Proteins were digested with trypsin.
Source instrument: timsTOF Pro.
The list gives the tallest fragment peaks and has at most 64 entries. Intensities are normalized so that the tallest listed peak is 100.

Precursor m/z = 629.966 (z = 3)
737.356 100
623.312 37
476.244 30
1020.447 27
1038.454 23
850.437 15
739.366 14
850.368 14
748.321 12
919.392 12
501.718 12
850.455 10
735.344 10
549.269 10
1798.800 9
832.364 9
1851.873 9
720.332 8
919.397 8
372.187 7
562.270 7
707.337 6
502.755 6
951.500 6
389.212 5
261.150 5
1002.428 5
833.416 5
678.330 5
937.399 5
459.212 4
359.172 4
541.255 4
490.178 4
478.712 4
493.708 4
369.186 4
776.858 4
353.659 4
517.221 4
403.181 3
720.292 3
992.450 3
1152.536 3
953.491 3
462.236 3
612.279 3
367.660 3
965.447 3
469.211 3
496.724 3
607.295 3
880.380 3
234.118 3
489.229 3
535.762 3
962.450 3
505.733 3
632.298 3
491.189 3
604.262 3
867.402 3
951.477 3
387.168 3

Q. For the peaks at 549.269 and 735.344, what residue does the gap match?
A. The residue matching the gap of 186.075 is tryptophan (W), residue mass 186.079.

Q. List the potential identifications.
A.
1. GDKFTWDSTINFSQNK	high

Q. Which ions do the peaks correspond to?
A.
389.21	y3
476.24	y4
623.31	y5
737.36	y6
369.19	y6++
850.44	y7
951.50	y8
549.27	b5
735.34	b6
850.37	b7
937.40	b8
469.21	b8++
1038.45	b9
372.19	y3-NH3
459.21	y4-NH3
720.33	y6-NH3
833.42	y7-NH3
359.17	b6-H2O++
832.36	b7-H2O
919.40	b8-H2O
1020.45	b9-H2O
462.24	int INFS

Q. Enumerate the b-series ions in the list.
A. b5, b6, b7, b8 and b9.

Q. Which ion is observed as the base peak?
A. The peak at m/z 737.356 is y6: the last 6 residues (NFSQNK), charge 1+.

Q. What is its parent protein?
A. TonB-linked outer membrane protein, SusC/RagA family (SAMN05444388_10228, A0A1M5IBV6), residues 754 to 769.

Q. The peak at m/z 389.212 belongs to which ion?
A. The ion observed at m/z 389.212 is y3. It represents the last 3 residues (QNK), charge 1+.